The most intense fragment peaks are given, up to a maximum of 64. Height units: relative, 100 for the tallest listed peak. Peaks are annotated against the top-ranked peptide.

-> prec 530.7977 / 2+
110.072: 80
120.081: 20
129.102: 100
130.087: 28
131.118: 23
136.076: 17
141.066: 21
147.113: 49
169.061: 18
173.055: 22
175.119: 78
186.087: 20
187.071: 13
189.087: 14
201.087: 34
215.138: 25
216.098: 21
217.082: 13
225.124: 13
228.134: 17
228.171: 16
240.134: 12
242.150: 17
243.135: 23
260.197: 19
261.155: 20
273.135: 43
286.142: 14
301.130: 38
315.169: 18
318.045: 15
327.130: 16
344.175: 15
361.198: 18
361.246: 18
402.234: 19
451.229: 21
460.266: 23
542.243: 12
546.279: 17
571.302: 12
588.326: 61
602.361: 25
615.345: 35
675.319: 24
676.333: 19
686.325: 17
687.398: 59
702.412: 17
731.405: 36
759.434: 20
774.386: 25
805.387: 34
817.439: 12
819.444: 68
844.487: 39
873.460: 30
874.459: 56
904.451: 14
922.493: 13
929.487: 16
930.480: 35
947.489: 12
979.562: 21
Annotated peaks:
147.113 y1 +K
260.197 y2 +I
361.246 y3 +T
819.444 y7
242.150 b2 +IQ
571.302 b5 +TDL
129.102 y1-18
130.087 y1-17
929.487 y8-18
930.480 y8-17
225.124 b2-17
Top hit: IQTDLETIK [confident, 99%]
Modifications: none; Formula: C46H81N11O17; Monoisotopic mass: 1059.5812 Da; Error: -0.3 ppm; Intensity explained: 22%; Taxon: Apis mellifera; Observed mass: 1059.581 Da; Order taken from the database: I1-Q2, T3-L5

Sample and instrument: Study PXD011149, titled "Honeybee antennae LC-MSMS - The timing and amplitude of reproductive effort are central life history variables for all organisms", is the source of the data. The sample was sourced from Apis mellifera. Nurse bee antennae homogenized in liquid nitrogen, urea/thiourea/CHAPS lysis, trypsin digestion, high pH reversed-phase fractionation into 7 fractions; nano-LC-MS/MS on Q Exactive HF with EASY-nLC 1200; label-free quantification in PEAKS. Enzyme used for proteolysis: trypsin.